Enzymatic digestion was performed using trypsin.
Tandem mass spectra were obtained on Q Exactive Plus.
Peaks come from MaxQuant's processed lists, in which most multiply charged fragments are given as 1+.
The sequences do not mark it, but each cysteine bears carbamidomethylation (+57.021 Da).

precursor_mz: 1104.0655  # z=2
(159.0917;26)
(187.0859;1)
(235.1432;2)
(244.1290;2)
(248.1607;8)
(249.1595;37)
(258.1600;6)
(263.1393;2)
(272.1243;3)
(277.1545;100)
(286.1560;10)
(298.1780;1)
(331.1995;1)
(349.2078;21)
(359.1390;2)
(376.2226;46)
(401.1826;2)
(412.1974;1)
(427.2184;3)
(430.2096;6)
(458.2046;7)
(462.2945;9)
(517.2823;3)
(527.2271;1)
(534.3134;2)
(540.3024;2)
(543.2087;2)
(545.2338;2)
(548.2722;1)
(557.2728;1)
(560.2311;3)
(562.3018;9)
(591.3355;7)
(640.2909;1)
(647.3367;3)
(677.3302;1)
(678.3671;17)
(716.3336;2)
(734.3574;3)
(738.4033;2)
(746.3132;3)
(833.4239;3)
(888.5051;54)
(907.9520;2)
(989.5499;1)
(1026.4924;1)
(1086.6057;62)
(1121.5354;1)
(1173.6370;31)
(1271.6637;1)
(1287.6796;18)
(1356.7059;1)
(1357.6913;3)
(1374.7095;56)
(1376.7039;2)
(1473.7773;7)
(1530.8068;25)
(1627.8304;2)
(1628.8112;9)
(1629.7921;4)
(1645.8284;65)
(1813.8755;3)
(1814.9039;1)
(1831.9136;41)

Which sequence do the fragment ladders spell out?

At charge 2+, a precursor m/z of 1104.0655 gives a neutral mass of 2206.116 Da.

Starting from water plus a proton (19.018), the y series reads from the C-terminus:
y2 248.1607: +229.1429 = a gap, perhaps K + T
y3 349.2078: +101.0471 = T
y4 462.2945: +113.0867 = L/I
y5 591.3355: +129.0410 = E
y6 678.3671: +87.0316 = S
y8 888.5051: +210.1380 = a gap, perhaps L/I + P
y9 989.5499: +101.0448 = T
y10 1086.6057: +97.0558 = P
y11 1173.6370: +87.0313 = S
y12 1287.6796: +114.0426 = N
y13 1374.7095: +87.0299 = S
y14 1473.7773: +99.0678 = V
y15 1530.8068: +57.0295 = G
y16 1645.8284: +115.0216 = possibly D
y17 1831.9136: +186.0852 = W
Last y -> MH+ (whole peptide): 375.21 = a stretch of undetermined residues

The b series goes from the N-terminus, and its starting value is a proton (1.007):
b2 277.1545: +276.1472 = a gap, perhaps L/I + Y
b3 376.2226: +99.0681 = V
b4 562.3018: +186.0792 = W
b5 677.3302: +115.0284 = possibly D
b6 734.3574: +57.0272 = G
b7 833.4239: +99.0665 = V
b(n) 1121.5354: +288.1115 = a gap, perhaps C(+57.02) + K

These singly charged ions give only part of the sequence: (276.1472 Da)VW(115.0284 Da)GVSNSPT(210.1380 Da)SELT(229.1429 Da). Read L as L or I.

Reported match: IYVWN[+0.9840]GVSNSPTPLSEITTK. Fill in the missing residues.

- IY: calculated 276.147, observed 276.1472
- N[+0.9840]: calculated 115.027, observed 115.0284
- PL: calculated 210.137, observed 210.1380
- TK: calculated 229.143, observed 229.1429
Peptide mass: 2206.116 Da (calculated).

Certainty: 99%
Fragment ions:
  159.0917 imm. W
  235.1432 int YV-28
  244.1290 int GVS
  248.1607 y2
  249.1595 a2
  258.1600 int VW-28
  263.1393 int YV
  272.1243 int N[+0.9840]GV
  277.1545 b2
  286.1560 int VW
  298.1780 int PLS
  331.1995 y3-18
  349.2078 y3
  376.2226 b3
  401.1826 int VWN[+0.9840]
  427.2184 int PLSE
  458.2046 int VWN[+0.9840]G
  462.2945 y4
  540.3024 int PLSEI
  562.3018 b4
  591.3355 y5
  677.3302 b5
  678.3671 y6
  716.3336 b6-18
  734.3574 b6
  833.4239 b7
  888.5051 y8
  907.9520 y17-17^2+
  989.5499 y9
  1086.6057 y10
  1121.5354 b10
  1173.6370 y11
  1287.6796 y12
  1356.7059 y13-18
  1357.6913 y13-17
  1374.7095 y13
  1473.7773 y14
  1530.8068 y15
  1627.8304 y16-18
  1628.8112 y16-17
  1645.8284 y16
  1831.9136 y17